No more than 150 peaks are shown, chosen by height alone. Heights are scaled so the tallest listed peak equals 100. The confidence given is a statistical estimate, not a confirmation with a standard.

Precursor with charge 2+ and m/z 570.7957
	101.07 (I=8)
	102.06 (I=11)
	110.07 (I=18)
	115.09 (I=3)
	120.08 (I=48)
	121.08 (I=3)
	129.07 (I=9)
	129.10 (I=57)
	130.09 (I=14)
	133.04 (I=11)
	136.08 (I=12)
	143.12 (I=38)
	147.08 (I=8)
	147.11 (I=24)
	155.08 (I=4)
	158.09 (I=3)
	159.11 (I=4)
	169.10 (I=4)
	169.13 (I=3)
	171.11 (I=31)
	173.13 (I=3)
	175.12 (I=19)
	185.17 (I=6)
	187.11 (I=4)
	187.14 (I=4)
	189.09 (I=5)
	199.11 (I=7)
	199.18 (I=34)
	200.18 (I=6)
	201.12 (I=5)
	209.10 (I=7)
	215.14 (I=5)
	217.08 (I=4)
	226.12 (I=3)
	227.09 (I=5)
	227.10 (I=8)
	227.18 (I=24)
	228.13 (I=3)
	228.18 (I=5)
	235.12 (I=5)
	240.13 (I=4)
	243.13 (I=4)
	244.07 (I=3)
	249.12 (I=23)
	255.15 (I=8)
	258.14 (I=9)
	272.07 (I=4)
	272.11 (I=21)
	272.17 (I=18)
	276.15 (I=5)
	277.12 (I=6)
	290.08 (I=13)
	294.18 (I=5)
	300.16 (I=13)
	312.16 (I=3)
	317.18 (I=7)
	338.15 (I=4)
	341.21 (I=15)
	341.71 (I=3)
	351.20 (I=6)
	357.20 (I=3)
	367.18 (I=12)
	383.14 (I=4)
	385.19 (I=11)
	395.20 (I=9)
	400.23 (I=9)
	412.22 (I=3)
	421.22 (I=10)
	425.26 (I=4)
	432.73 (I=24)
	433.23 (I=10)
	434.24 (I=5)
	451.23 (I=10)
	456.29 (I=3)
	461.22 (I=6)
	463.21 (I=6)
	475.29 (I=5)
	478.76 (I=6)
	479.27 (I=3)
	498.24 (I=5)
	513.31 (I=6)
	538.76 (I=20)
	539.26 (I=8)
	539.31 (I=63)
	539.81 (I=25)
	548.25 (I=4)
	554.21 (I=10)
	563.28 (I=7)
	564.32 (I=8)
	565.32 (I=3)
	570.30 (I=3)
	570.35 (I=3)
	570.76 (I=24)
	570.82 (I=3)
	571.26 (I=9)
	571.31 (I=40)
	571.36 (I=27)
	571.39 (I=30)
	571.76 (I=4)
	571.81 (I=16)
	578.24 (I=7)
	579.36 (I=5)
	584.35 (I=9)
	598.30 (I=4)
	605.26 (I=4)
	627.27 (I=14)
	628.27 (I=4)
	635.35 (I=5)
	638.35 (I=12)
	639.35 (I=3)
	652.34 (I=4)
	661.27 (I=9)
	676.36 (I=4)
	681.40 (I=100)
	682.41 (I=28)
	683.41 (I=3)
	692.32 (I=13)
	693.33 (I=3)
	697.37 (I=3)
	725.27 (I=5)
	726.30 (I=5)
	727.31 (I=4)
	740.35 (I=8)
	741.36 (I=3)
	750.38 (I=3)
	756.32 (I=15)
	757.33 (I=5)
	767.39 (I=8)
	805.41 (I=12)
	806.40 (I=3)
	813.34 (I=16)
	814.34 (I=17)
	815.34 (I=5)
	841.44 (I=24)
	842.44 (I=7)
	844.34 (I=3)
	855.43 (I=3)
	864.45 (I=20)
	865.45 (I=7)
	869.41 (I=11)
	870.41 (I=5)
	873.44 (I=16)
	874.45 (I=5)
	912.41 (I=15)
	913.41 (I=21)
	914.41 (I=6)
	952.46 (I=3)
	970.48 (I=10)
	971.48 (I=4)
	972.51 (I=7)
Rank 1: GLEC[Carbamidomethyl]PALQPR
Assignment confidence: 99%
Alternatives: none
PTMs: carbamidomethylation on C4 | Formula: C48H81N15O15S | Theoretical neutral mass: 1139.5757 Da | Explained intensity: 24% | Bond coverage: 8 of 9 | From protein: Rho GTPase-activating protein 30 (Arhgap30, Q640N3) | Protein positions: 444-453 | Organism: Mus musculus | Observed mass: 1139.577 Da | Order not shown by the fragments: G1-L2
Ion assignments: 681.40 -> y6; 143.12 -> a2; 171.11 -> b2; 682.41 -> y6 13C; 841.44 -> y7; 175.12 -> y1; 272.17 -> y2; 341.21 -> y6++; 300.16 -> b3; 133.04 -> imm(C(cam)); 102.06 -> imm(E); 970.48 -> y8; 421.22 -> y7++; 400.23 -> y3; 584.35 -> y5; 255.15 -> y2-NH3; 101.07 -> imm(Q); 842.44 -> y7 13C; 513.31 -> y4; 971.48 -> y8 13C; 952.46 -> y8-H2O; 683.41 -> y6 13C2; 158.09 -> y1-NH3; 341.71 -> y6++ 13C

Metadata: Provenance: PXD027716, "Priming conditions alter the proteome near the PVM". The sample material stems from Mus musculus. Methanol-fixed infected cells (2 h post-infection) stained for GBP2 and T. gondii; AutoSTOMP 2-photon photo-biotinylation of target regions; urea/SDS lysis, streptavidin bead enrichment, SDS elution, trypsin digestion; label-free LC-MS/MS on Q Exactive HF. Experimental condition: strain: T. gondii ME49 expressing GFP and luciferase; material: bone marrow-derived dendritic cells; treatment: Toxoplasma gondii infection; time: 2 h post-infection. The protease used was trypsin. Spectra were recorded on Q Exactive HF using HCD fragmentation.